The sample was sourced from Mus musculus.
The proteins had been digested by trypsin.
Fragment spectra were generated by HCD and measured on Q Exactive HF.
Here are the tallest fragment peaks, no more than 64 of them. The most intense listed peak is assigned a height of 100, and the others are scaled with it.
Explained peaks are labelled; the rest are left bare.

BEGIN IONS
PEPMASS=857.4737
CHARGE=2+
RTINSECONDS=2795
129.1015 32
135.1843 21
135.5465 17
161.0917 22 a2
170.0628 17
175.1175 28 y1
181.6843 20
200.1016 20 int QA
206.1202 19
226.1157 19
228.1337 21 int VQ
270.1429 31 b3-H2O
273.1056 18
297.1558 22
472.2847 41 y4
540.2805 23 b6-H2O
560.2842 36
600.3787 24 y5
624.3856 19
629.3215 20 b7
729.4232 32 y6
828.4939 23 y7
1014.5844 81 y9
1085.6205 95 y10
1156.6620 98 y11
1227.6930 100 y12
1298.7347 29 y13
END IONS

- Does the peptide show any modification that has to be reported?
  No, none to report.

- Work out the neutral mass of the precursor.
  1712.933 Da, from (m/z − 1.00728) × 2.

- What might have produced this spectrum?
  TSVQAAAASVVEKPVTR (confidence 99%)

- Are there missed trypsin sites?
  Count: 0.

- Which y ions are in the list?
  y1, y4, y5, y6, y7, y9, y10, y11, y12 and y13.

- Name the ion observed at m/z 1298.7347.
  The annotation at m/z 1298.7347 is y13, which stands for the last 13 residues (AAAASVVEKPVTR), charge 1+.

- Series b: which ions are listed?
  b7.